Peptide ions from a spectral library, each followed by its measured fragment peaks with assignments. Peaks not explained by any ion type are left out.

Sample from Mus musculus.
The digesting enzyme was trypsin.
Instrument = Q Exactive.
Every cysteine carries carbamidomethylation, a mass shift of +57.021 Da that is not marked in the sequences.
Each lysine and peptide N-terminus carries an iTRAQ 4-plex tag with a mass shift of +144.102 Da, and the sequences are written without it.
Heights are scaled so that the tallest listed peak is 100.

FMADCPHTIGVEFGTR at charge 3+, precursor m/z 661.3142
102.0550 = 4 <imm. E>
104.0530 = 17 <imm. M>
110.0710 = 20 <imm. H>
120.0810 = 100 <imm. F>
133.0430 = 9 <imm. C(cam)>
145.1090 = 33 <tag ion>
158.0920 = 9 <y1-NH3>
175.1190 = 28 <y1>
264.1830 = 8 <a1>
292.1780 = 25 <b1>
423.2190 = 6 <b2>
463.2300 = 4 <y4-NH3>
480.2570 = 14 <y4>
494.2560 = 9 <b3>
502.2170 = 8 <b7^2+>
543.7350 = 8 <b8-H2O^2+>
549.7890 = 4 <y10-H2O^2+>
552.7410 = 6 <b8^2+>
609.2840 = 34 <b4>
741.3190 = 8 <a5>
765.3900 = 28 <y7>
769.3150 = 18 <b5>
878.4740 = 22 <y8>
961.5110 = 5 <y9-H2O>
979.5220 = 25 <y9>
1116.5830 = 5 <y10>
1213.6340 = 5 <y11>
Confidence: confident

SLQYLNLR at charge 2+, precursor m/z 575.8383
101.0710 = 7 <imm. Q>
112.0870 = 7 <imm. R-NH3>
136.0760 = 21 <imm. Y>
145.1080 = 51 <tag ion>
157.1090 = 4 <y1-H2O>
158.0920 = 19 <y1-NH3>
175.1190 = 100 <y1>
200.1390 = 15 <int. LN-CO>
204.1460 = 34 <a1>
228.1340 = 20 <int. LN>
232.1410 = 66 <b1>
242.1500 = 14 <int. LQ>
249.1600 = 5 <int. YL-CO>
264.1340 = 5 <int. QY-CO>
271.1760 = 25 <y2-NH3>
277.1540 = 6 <int. YL>
288.2030 = 15 <y2>
292.1290 = 8 <int. QY>
317.2310 = 13 <a2>
345.2250 = 31 <b2>
385.2190 = 27 <y3-NH3>
391.1970 = 11 <int. YLN>
402.2450 = 20 <y3>
405.2100 = 17 <int. LQY>
445.2890 = 19 <a3>
473.2840 = 85 <b3>
498.3040 = 10 <y4-NH3>
515.3300 = 40 <y4>
566.8310 = 10 <prec-H2O^2+>
567.3250 = 12 <prec-NH3^2+>
608.3530 = 20 <a4>
619.3230 = 5 <b4-NH3>
636.3470 = 56 <b4>
661.3660 = 7 <y5-NH3>
678.3930 = 75 <y5>
721.4370 = 5 <a5>
749.4320 = 25 <b5>
789.4260 = 24 <y6-NH3>
806.4520 = 79 <y6>
863.4750 = 16 <b6>
919.5360 = 99 <y7>
976.5570 = 8 <b7>
Confidence: confident

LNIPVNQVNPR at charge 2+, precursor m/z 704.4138
112.0870 = 1 <imm. R-NH3>
145.1080 = 13 <tag ion>
158.0920 = 2 <y1-NH3>
169.1330 = 2 <int. PV-CO>
175.1190 = 8 <y1>
197.1280 = 2 <int. PV>
200.1390 = 1 <int. NI-CO>
228.1340 = 1 <int. NI>
230.1970 = 5 <a1>
243.1090 = 3 <int. NQ>
255.1450 = 7 <y2-NH3>
258.1930 = 9 <b1>
272.1710 = 10 <y2>
311.1710 = 5 <int. PVN>
342.1770 = 3 <int. VNQ>
344.2420 = 3 <a2>
369.1870 = 6 <y3-NH3>
372.2360 = 40 <b2>
386.2150 = 3 <y3>
439.2290 = 10 <int. PVNQ>
456.2200 = 1 <int. NQVN>
457.3250 = 19 <a3>
485.2830 = 3 <y4>
485.3210 = 14 <b3>
538.2990 = 7 <int. PVNQV>
613.3420 = 3 <y5>
652.3420 = 5 <int. PVNQVN>
681.4420 = 1 <b5>
710.3580 = 2 <y6-NH3>
727.3850 = 5 <y6>
826.4540 = 5 <y7>
906.4800 = 5 <y8-NH3>
923.5050 = 100 <y8>
1036.5890 = 8 <y9>
1133.6140 = 3 <y10-NH3>
1150.6320 = 21 <y10>
Confidence: confident